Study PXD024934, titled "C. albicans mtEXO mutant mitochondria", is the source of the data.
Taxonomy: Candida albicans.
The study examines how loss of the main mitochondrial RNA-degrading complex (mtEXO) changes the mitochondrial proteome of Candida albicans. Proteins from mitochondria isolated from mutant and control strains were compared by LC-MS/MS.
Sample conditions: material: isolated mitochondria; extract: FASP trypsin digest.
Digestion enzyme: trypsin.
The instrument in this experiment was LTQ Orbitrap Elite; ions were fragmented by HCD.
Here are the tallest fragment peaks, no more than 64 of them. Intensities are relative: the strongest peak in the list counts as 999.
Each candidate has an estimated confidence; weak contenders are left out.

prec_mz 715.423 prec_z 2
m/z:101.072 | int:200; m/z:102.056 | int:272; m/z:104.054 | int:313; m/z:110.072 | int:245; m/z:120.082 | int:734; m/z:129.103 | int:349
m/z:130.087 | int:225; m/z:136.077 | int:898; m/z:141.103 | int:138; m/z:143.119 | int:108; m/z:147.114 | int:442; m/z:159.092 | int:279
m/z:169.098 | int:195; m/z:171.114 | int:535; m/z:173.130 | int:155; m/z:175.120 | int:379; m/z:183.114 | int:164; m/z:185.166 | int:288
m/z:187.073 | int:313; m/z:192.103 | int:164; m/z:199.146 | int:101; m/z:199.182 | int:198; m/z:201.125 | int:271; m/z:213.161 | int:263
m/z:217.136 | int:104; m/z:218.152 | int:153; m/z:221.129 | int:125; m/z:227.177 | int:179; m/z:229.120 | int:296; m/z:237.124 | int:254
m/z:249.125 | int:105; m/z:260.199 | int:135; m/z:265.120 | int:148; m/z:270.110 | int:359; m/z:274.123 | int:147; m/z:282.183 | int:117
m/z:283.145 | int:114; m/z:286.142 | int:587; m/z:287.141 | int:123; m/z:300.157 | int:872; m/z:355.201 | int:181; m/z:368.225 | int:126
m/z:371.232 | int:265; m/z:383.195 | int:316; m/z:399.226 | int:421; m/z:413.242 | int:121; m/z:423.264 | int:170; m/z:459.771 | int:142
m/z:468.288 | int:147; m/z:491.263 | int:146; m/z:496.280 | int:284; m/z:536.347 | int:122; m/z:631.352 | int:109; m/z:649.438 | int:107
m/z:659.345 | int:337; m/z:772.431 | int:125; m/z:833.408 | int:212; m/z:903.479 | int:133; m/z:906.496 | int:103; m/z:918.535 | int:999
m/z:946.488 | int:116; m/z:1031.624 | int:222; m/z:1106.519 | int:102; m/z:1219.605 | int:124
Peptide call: LGEVLPGDILYIK - near certain, 99%
Theoretical neutral mass: 1428.8228 Da | Share of listed intensity explained: 50% | Cleavages seen: 9 of 12 | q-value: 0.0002 | Protein: Bbc1p (BBC1, A0A1D8PE54) | Residues: 866-878 | Species: Candida albicans | Measured neutral mass: 1428.831 Da | Order not shown by the fragments: L1-G2, P6-D8
Fragment ions:
m/z:101.072 | int:200 | ann:?; m/z:102.056 | int:272 | ann:E immonium; m/z:104.054 | int:313 | ann:?; m/z:110.072 | int:245 | ann:?; m/z:120.082 | int:734 | ann:?; m/z:129.103 | int:349 | ann:y1-18
m/z:130.087 | int:225 | ann:y1-17; m/z:136.077 | int:898 | ann:Y immonium; m/z:141.103 | int:138 | ann:?; m/z:143.119 | int:108 | ann:a2; m/z:147.114 | int:442 | ann:y1; m/z:159.092 | int:279 | ann:?
m/z:169.098 | int:195 | ann:?; m/z:171.114 | int:535 | ann:b2; m/z:173.130 | int:155 | ann:?; m/z:175.120 | int:379 | ann:?; m/z:183.114 | int:164 | ann:?; m/z:185.166 | int:288 | ann:?
m/z:187.073 | int:313 | ann:?; m/z:192.103 | int:164 | ann:?; m/z:199.146 | int:101 | ann:?; m/z:199.182 | int:198 | ann:?; m/z:201.125 | int:271 | ann:?; m/z:213.161 | int:263 | ann:?
m/z:217.136 | int:104 | ann:?; m/z:218.152 | int:153 | ann:?; m/z:221.129 | int:125 | ann:?; m/z:227.177 | int:179 | ann:?; m/z:229.120 | int:296 | ann:?; m/z:237.124 | int:254 | ann:?
m/z:249.125 | int:105 | ann:?; m/z:260.199 | int:135 | ann:y2; m/z:265.120 | int:148 | ann:?; m/z:270.110 | int:359 | ann:int. PGD; m/z:274.123 | int:147 | ann:?; m/z:282.183 | int:117 | ann:?
m/z:283.145 | int:114 | ann:?; m/z:286.142 | int:587 | ann:int. GEV; m/z:287.141 | int:123 | ann:?; m/z:300.157 | int:872 | ann:b3; m/z:355.201 | int:181 | ann:?; m/z:368.225 | int:126 | ann:?
m/z:371.232 | int:265 | ann:a4; m/z:383.195 | int:316 | ann:int. LPGD; m/z:399.226 | int:421 | ann:b4; m/z:413.242 | int:121 | ann:?; m/z:423.264 | int:170 | ann:y3; m/z:459.771 | int:142 | ann:y8^2+
m/z:468.288 | int:147 | ann:?; m/z:491.263 | int:146 | ann:?; m/z:496.280 | int:284 | ann:int. PGDIL; m/z:536.347 | int:122 | ann:y4; m/z:631.352 | int:109 | ann:?; m/z:649.438 | int:107 | ann:y5
m/z:659.345 | int:337 | ann:int. PGDILY; m/z:772.431 | int:125 | ann:?; m/z:833.408 | int:212 | ann:?; m/z:903.479 | int:133 | ann:?; m/z:906.496 | int:103 | ann:?; m/z:918.535 | int:999 | ann:y8
m/z:946.488 | int:116 | ann:?; m/z:1031.624 | int:222 | ann:y9; m/z:1106.519 | int:102 | ann:?; m/z:1219.605 | int:124 | ann:?